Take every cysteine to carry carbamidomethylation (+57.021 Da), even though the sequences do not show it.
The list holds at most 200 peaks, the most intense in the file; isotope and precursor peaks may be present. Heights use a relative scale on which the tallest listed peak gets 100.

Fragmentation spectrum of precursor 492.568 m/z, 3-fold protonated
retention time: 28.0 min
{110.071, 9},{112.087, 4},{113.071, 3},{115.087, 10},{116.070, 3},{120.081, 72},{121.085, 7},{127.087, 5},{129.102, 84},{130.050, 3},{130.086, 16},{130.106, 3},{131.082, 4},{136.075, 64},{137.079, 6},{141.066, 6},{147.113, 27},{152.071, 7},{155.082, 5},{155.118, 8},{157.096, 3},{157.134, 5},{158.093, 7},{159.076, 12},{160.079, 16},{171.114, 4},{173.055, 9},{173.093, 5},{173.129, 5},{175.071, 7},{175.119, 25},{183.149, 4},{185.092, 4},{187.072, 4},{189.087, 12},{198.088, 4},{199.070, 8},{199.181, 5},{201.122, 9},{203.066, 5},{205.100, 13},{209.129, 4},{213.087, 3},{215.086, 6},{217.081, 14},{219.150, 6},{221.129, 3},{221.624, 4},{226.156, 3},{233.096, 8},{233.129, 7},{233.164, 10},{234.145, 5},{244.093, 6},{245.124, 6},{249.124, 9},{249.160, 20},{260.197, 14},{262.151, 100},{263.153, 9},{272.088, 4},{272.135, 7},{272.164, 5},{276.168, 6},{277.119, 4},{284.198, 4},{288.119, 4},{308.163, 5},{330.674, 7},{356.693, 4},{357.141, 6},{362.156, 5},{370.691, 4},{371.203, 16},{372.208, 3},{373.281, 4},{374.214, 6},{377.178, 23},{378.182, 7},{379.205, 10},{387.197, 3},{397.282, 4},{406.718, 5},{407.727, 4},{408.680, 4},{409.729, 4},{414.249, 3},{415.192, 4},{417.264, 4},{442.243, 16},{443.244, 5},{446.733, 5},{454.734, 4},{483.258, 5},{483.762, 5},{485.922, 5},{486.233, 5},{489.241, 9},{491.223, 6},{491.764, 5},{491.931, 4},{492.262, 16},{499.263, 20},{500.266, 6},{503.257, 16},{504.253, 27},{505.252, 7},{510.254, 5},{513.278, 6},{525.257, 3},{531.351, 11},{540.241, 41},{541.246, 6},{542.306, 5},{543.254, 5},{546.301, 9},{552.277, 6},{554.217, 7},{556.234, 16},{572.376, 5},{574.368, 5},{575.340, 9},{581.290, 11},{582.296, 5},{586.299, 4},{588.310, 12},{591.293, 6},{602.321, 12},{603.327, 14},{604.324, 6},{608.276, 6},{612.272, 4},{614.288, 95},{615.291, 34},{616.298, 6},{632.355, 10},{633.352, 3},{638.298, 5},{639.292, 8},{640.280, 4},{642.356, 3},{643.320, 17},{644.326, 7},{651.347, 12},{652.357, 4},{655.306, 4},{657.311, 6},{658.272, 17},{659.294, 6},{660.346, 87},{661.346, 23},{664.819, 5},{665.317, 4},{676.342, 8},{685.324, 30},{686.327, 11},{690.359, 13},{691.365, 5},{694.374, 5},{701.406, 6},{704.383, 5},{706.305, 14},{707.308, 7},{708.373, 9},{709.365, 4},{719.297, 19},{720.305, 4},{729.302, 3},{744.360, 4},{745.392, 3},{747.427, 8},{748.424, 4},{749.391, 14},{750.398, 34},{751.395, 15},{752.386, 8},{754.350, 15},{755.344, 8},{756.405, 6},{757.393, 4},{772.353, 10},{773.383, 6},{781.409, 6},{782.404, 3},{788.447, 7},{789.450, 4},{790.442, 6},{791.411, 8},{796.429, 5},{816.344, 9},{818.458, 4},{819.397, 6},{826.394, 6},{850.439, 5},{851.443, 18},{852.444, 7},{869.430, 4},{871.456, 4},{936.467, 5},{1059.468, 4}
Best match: FLRENP[+15.9949]YYDSR
Certainty: 25%
Measured neutral mass: 1474.682 Da
Fragment assignments:
  112.087 Imm-R-NH3
  120.081 Imm-F
  121.085 Imm-F iso1
  136.075 Imm-Y
  137.079 Imm-Y iso1
  158.093 y1-NH3
  175.119 y1
  233.164 a2
  245.124 y2-NH3
  262.151 y2
  263.153 y2 iso1
  330.674 b5^2
  357.141 internal ENP[+15.9949]
  377.178 y3
  378.182 y3 iso1
  387.197 b6^2
  408.680 y6^2
  417.264 b3
  513.278 internal LREN
  540.241 y4
  541.246 y4 iso1
  546.301 b4
  608.276 y9^2
  632.355 a5
  633.352 a5 iso1
  643.320 b5-NH3
  644.326 b5-NH3 iso1
  660.346 b5
  661.346 b5 iso1
  664.819 y10^2
  665.317 y10^2 iso1
  773.383 b6
  816.344 y6
  936.467 b7

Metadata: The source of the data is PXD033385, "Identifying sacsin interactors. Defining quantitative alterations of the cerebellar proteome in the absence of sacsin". Organisms in this study: Homo sapiens and Mus musculus. Sample conditions: strain: C57BL/6; material: cerebellum; genotype: Sacs knockout; extract: whole tissue lysate (8 M urea); method: Orbitrap Exploris 480. The proteins underwent trypsin digestion. Fragmentation was done with HCD.